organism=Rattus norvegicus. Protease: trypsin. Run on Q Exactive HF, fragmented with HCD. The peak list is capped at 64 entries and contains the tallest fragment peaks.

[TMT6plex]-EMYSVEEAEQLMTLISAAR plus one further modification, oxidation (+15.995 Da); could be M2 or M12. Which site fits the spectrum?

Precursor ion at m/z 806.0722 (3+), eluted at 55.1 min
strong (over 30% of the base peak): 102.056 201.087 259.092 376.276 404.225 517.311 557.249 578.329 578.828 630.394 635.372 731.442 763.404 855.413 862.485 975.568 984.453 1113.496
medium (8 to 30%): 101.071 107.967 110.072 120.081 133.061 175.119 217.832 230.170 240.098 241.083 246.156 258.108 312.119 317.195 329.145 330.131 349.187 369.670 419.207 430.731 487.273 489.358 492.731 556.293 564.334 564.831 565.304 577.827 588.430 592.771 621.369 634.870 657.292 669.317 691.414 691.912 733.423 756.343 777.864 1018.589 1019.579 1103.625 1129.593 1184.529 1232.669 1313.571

Modification at M2 explains b5 at 855.413, y8 at 862.485 and y9 at 975.568; modification at M12 does not. The modification resides on M2; written in full, [TMT6plex]-EM[Oxidation]YSVEEAEQLMTLISAAR.

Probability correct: 99%
Fragment matches:
101.071,Imm-Q
102.056,Imm-E
175.119,y1
201.087,int EA
230.170,whole tag
240.098,int EQ-18
241.083,int EE-18
246.156,y2
258.108,int EQ
259.092,int EE
312.119,int EEA-18
317.195,y3
329.145,int AEQ
330.131,int EEA
404.225,y4
517.311,y5
630.394,y6
669.317,b3
731.442,y7
756.343,b4
855.413,b5
862.485,y8
975.568,y9
984.453,b6
1103.625,y10
1113.496,b7
1184.529,b8
1232.669,y11
1313.571,b9